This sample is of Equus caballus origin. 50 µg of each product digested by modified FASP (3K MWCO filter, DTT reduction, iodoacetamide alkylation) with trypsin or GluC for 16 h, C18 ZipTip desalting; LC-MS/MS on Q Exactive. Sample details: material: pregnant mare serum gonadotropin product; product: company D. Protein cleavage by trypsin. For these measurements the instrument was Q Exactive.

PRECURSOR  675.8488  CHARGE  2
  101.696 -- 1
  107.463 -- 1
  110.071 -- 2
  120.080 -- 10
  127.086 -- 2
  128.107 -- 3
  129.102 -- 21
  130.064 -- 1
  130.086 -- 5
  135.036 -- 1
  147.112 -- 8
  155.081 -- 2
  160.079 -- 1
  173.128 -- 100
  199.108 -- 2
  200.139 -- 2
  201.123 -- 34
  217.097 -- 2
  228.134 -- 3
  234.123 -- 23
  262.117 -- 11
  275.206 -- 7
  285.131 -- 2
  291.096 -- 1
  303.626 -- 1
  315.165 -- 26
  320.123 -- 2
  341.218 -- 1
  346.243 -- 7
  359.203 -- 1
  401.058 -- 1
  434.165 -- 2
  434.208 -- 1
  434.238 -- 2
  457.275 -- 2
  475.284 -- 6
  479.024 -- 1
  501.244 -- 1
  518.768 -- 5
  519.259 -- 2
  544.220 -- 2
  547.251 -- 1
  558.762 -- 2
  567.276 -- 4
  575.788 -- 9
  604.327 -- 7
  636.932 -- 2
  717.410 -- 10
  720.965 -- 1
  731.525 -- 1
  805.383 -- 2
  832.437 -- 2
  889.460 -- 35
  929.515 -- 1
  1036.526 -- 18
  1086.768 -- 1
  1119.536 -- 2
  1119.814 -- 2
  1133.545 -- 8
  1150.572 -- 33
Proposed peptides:
* SINFGDIEEAKK 0.99
Elemental formula: C59H95N15O21 | Calculated monoisotopic mass: 1349.6827 Da | Precursor error: +0.3 ppm | Explained intensity: 89% | Specificity: one end was not made by the enzyme
Ions assigned: 120.080 -> immonium F, 129.102 -> y1-H2O, 130.086 -> y1-NH3, 147.112 -> y1, 173.128 -> a2, 200.139 -> int(AK), 201.123 -> b2, 228.134 -> int(IN), 234.123 -> int(NF-CO), 262.117 -> int(NF), 275.206 -> y2, 315.165 -> b3, 320.123 -> int(FGD), 346.243 -> y3, 434.165 -> int(NFGD), 457.275 -> y4-H2O, 475.284 -> y4, 501.244 -> b5-H2O, 518.768 -> y9^2, 519.259 -> b5, 567.276 -> y10-NH3^2, 575.788 -> y10^2, 604.327 -> y5, 717.410 -> y6, 832.437 -> y7, 889.460 -> y8, 1036.526 -> y9, 1133.545 -> y10-NH3, 1150.572 -> y10